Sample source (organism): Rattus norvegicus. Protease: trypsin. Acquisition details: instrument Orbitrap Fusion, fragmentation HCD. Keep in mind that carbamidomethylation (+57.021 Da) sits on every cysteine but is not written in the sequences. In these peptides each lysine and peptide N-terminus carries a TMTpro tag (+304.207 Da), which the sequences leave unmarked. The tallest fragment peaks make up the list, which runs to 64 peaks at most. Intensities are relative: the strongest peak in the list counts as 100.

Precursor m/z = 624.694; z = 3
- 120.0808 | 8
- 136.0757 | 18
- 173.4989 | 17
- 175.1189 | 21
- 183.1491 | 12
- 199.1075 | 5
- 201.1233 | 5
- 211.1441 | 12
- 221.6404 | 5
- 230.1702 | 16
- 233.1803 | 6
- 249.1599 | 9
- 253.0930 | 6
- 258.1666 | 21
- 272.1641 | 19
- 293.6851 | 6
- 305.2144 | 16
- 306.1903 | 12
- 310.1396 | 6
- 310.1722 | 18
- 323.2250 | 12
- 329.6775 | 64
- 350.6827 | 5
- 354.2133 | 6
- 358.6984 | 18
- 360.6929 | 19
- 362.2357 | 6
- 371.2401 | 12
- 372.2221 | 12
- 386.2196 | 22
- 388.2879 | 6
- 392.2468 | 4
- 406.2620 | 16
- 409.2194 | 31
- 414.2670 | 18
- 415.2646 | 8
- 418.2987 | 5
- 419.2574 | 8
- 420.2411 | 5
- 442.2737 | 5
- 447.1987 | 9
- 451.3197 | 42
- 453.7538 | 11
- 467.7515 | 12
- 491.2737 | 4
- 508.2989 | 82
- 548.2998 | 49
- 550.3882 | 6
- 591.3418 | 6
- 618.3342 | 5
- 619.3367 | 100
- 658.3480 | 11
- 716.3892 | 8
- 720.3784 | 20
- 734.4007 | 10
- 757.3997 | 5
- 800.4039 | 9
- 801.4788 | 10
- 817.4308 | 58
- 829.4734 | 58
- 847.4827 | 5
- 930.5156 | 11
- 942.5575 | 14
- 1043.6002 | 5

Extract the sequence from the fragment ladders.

The precursor appears at m/z 624.694 with charge 3+; its neutral mass is 1871.060 Da.

For the y series, read from the C-terminus and start from water plus a proton (19.018):
y1 175.1189: +156.1011 = R
y3 371.2401: +196.1212 = a mass that would fit P + V
y4 508.2989: +137.0588 = H
y6 720.3784: +212.0795 = a mass that would fit D + P
y7 817.4308: +97.0524 = P
y8 930.5156: +113.0848 = L/I
y9 1043.6002: +113.0846 = L/I
Going from the last y ion to the whole peptide (MH+): 828.47 = a gap that this step does not resolve

The b ions, taken from the N-terminus, build up from a proton (1.007):
b1 419.2574: +418.2501 = N with the terminal +304.21
b2 548.2998: +129.0424 = E
b3 619.3367: +71.0369 = A
b4 716.3892: +97.0525 = P
b5 829.4734: +113.0842 = L/I
b6 942.5575: +113.0841 = L/I

From these steps alone: NEAPLLLP[212.0795 Da]H[196.1212 Da]R. L stands for leucine or isoleucine, which have the same mass.

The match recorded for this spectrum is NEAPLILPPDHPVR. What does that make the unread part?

Gap 212.0795 -> PD (212.080)
Gap 196.1212 -> PV (196.121)
The whole peptide comes to 1871.059 Da, against 1871.060 measured.

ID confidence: 99%
Ions assigned:
- 175.1189: y_1
- 371.2401: y_3
- 508.2989: y_4
- 720.3784: y_6
- 360.6929: y_6++
- 817.4308: y_7
- 409.2194: y_7++
- 930.5156: y_8
- 1043.6002: y_9
- 419.2574: b_1
- 548.2998: b_2
- 619.3367: b_3
- 716.3892: b_4
- 829.4734: b_5
- 942.5575: b_6
- 354.2133: y_3-NH3
- 491.2737: y_4-NH3
- 800.4039: y_7-NH3
- 591.3418: a_3
- 801.4788: a_5
- 183.1491: int. PL-CO
- 211.1441: int. PL
- 253.0930: int. DH
- 310.1396: int. PPD
- 447.1987: int. PPDH
- 305.2144: cleaved tag